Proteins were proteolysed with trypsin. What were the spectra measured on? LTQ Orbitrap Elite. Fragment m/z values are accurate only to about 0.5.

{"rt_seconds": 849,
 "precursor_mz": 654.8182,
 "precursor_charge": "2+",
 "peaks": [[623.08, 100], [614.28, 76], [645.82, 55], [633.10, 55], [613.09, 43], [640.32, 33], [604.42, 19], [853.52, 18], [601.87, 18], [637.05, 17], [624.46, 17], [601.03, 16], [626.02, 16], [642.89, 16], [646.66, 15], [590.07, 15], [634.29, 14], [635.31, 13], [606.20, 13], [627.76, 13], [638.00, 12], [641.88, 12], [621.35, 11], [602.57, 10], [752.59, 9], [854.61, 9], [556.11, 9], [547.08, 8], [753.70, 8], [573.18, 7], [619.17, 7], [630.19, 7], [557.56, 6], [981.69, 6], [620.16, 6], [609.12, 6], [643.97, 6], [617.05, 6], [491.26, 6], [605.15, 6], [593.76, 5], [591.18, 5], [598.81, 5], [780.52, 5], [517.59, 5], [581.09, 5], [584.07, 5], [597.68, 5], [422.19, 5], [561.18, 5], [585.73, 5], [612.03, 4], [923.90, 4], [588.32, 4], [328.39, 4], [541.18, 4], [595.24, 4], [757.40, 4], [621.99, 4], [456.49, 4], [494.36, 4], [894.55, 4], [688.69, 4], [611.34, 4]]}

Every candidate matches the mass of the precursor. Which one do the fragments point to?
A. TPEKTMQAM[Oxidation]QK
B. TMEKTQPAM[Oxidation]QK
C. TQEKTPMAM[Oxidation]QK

Option: A; peptide: TPEKTMQAM[Oxidation]QK. How many b and y ions match? 13 for A, 5 for B and 5 for C.

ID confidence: 85%
Other possibilities: TPEKTM[Oxidation]QAMQK (confidence 15%)
What each peak is (top candidate):
ion	m/z
b3	328.39
y3	422.19
b4	456.49
y9 2+	556.11
b5	557.56
y10 2+ or y5-NH3	604.42
y5	621.35
prec-H2O 2+	645.82
y6	752.59
y7	853.52
y7 iso1	854.61
y8	981.69